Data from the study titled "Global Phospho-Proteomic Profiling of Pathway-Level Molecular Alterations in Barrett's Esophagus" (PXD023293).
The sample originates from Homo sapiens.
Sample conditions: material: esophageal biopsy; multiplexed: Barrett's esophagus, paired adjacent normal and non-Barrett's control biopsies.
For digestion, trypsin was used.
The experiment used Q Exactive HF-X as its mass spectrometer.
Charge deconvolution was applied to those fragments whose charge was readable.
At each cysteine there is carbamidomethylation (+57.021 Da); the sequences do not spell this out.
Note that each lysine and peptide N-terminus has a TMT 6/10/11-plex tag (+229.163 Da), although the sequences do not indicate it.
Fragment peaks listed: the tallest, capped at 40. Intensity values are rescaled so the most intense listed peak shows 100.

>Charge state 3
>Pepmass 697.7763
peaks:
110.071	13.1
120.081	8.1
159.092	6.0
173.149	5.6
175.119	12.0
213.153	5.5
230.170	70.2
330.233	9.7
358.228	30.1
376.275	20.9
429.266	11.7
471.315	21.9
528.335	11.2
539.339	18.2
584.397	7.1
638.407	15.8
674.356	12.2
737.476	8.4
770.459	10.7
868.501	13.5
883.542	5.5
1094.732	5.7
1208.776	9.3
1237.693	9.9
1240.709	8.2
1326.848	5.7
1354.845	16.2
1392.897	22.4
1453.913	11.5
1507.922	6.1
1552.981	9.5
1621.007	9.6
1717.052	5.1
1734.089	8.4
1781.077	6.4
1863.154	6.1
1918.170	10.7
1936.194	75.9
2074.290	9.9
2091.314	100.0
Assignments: 230.17 [tag ion], 330.23 [a1], 358.23 [b1], 376.28 [y1], 471.32 [b2], 539.34 [y2], 584.40 [b3], 638.41 [y3], 737.48 [y4], 770.46 [b5], 883.54 [b6], 1094.73 [y5], 1208.78 [y6], 1326.85 [a8], 1354.85 [b8], 1392.90 [y8], 1453.91 [b9], 1507.92 [y9], 1552.98 [b10], 1621.01 [y10], 1717.05 [y11-NH3], 1734.09 [y11], 2091.31 [parent]
Candidates:
1. QIIDAINKVVYK (99%)
PTMs: only the fixed ones; Elemental formula: C89[13C]12H170N19[15N]3O24; Calculated monoisotopic mass: 2090.3072 Da; Matched intensity: 65%